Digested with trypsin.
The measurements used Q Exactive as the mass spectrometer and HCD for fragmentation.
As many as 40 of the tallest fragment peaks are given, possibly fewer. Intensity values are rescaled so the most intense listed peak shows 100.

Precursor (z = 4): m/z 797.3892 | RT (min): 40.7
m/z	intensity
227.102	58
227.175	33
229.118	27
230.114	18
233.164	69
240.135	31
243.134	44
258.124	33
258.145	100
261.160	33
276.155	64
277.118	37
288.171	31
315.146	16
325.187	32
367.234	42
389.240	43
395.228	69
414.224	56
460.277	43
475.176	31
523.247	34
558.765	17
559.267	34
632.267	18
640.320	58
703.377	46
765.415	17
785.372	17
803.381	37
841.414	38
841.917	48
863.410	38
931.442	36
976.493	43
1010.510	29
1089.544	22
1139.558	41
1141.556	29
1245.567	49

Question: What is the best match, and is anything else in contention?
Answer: AWRPEYQNAEFILEDGKYIC[+57.0215]GWAIEK
P(correct): 0.99

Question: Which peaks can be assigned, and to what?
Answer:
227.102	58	internal PE
227.175	33	internal IL
229.118	27	?
230.114	18	?
233.164	69	internal FI-CO
240.135	31	?
243.134	44	internal LE
258.124	33	b2+
258.145	100	y2-H2O+
261.160	33	internal FI
276.155	64	y2+
277.118	37	internal EF
288.171	31	?
315.146	16	internal GWA
325.187	32	?
367.234	42	?
389.240	43	y3+
395.228	69	?
414.224	56	b3+
460.277	43	y4+
475.176	31	internal C[+57.0215]GWA
523.247	34	b8++
558.765	17	b9++
559.267	34	?
632.267	18	internal PEYQN
640.320	58	b5+
703.377	46	y6+
765.415	17	?
785.372	17	b6-H2O+
803.381	37	b6+
841.414	38	y14++
841.917	48	y14++ M+1
863.410	38	y7+
931.442	36	b7+
976.493	43	y8+
1010.510	29	?
1089.544	22	?
1139.558	41	y9+
1141.556	29	?
1245.567	49	b10+

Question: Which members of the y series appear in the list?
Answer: y2, y3, y4, y6, y7, y8, y9 and y14.

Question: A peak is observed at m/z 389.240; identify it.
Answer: The annotation at m/z 389.240 is y3+, which stands for the last 3 residues (IEK), charge 1+.

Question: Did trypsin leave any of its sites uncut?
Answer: No cut occurred after K17, so the count is 1.